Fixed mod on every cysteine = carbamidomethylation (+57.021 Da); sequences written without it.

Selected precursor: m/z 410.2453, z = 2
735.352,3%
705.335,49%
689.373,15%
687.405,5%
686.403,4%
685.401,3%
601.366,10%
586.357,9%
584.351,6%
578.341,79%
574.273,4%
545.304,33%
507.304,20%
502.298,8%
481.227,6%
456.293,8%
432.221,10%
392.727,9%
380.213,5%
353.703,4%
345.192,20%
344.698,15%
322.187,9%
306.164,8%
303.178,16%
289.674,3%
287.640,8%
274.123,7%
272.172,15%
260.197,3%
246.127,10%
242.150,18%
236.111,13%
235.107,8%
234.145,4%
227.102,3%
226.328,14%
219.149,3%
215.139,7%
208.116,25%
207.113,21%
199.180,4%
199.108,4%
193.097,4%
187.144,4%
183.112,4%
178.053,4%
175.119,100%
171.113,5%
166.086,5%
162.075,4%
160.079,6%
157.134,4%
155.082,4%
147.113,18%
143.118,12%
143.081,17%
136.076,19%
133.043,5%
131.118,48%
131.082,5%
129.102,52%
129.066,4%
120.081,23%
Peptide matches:
* LQGAKFR	80%
Precursor neutral mass: 818.476 Da
Fragment ions: imm. F at 120.081; y1 at 175.119; b2 at 242.150; y5^2 at 289.674; y2 at 322.187; y6-NH3^2 at 345.192; y6^2 at 353.703; y5 at 578.341; y6-NH3 at 689.373

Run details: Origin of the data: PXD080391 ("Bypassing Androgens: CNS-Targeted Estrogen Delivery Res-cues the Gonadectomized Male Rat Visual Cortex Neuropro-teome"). The sample was sourced from Rattus norvegicus. Recorded for this sample: strain: Brown Norway; material: visual cortex. The digest was prepared with trypsin. Run on Orbitrap Exploris 480.